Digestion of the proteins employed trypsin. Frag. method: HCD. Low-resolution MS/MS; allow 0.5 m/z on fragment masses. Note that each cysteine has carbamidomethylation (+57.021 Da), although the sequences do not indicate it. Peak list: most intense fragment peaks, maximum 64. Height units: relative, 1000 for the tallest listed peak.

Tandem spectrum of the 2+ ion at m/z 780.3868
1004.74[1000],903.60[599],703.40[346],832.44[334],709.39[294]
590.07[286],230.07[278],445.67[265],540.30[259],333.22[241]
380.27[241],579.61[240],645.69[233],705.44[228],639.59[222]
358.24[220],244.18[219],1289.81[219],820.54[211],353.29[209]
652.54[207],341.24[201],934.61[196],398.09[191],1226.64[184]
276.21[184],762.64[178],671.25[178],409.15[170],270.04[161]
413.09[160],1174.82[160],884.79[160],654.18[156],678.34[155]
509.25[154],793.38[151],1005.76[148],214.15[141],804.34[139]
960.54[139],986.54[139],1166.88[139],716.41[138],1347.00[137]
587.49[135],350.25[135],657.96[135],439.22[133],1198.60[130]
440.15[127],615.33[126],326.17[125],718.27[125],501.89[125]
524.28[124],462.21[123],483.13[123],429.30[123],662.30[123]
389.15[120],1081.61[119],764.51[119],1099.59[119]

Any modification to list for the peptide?
No modification to report.

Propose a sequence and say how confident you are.
VNGDAVTAEQLESAR (firm, 99%)

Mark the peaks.
| m/z | ion |
|---|---|
| 214.15 | b2 |
| 333.22 | y3 |
| 358.24 | a4 |
| 429.30 | a5 |
| 439.22 | b5-H2O |
| 462.21 | y4 |
| 645.69 | y12++ |
| 703.40 | y6 |
| 832.44 | y7 |
| 903.60 | y8 |
| 986.54 | y9-H2O |
| 1004.74 | y9 |
| 1005.76 | y9 isotope |
| 1081.61 | b11-NH3 |
| 1174.82 | y11 |
| 1289.81 | y12 |

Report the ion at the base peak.
The peak at m/z 1004.74 is y9: the last 9 residues (TAEQLESAR), charge 1+.